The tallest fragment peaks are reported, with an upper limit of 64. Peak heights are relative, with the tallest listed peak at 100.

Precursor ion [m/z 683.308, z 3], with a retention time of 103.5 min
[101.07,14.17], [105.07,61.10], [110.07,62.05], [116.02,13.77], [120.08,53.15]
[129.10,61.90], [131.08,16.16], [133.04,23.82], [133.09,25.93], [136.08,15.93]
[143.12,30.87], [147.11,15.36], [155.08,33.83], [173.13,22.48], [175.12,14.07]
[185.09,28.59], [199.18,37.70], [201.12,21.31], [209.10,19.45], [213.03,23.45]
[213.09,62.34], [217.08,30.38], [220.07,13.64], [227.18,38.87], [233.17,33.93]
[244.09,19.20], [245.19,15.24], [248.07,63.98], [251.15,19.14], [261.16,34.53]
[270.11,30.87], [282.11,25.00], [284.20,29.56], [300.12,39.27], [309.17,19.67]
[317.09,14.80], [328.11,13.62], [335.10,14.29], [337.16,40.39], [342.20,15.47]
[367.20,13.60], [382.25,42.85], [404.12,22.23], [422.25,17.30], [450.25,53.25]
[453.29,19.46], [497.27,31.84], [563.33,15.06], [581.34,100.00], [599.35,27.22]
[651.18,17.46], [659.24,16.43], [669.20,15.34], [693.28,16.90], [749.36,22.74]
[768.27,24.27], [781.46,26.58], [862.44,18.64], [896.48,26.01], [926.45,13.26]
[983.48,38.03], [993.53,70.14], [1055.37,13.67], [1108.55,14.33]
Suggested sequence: SC(cam)SSSC(cam)VATDPDSIGAAHLI
How sure: almost certain, 99%
PTMs: carbamidomethylation on C2 and carbamidomethylation on C6
Bond coverage: 12 of 19
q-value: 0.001
Protein: Secreted Ly-6/uPAR-related protein 1 (SLURP1, P55000)
Protein's organism: Homo sapiens
Neutral mass: 2046.902 Da
Cleavage: one end was not made by the enzyme
Order not shown by the fragments: S1-C2, S4-C6, A8-T9, S13-I14, G15-A16
Ions assigned: 110.07 is H immonium | 133.04 is C(cam) immonium | 220.07 is a2 | 227.18 is y2-H2O | 245.19 is y2 | 248.07 is b2 | 282.11 is int PDS-H2O | 300.12 is int PDS | 317.09 is b3-H2O | 328.11 is int DPD | 335.10 is b3 | 337.16 is int GAAH | 382.25 is y3 | 404.12 is b4-H2O | 453.29 is y4 | 497.27 is y10++ | 581.34 is y6 | 651.18 is b6-H2O | 669.20 is b6 | 768.27 is b7 | 781.46 is y8 | 896.48 is y9 | 993.53 is y10 | 1055.37 is b10 | 1108.55 is y11

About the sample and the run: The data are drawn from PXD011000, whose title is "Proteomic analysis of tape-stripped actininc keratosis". The origin of the sample is Homo sapiens. The study evaluates tape stripping of the stratum corneum as a non-invasive way to profile the skin proteome in actinic keratosis. Tape strips from lesional and normal skin of five patients were analysed by label-free LC-MS/MS, each in two technical replicate injections. Recorded for this sample: material: skin stratum corneum (tape strip); clinical group: actinic keratosis lesion. The protease here was trypsin. Instrument: Q Exactive (fragmentation by HCD).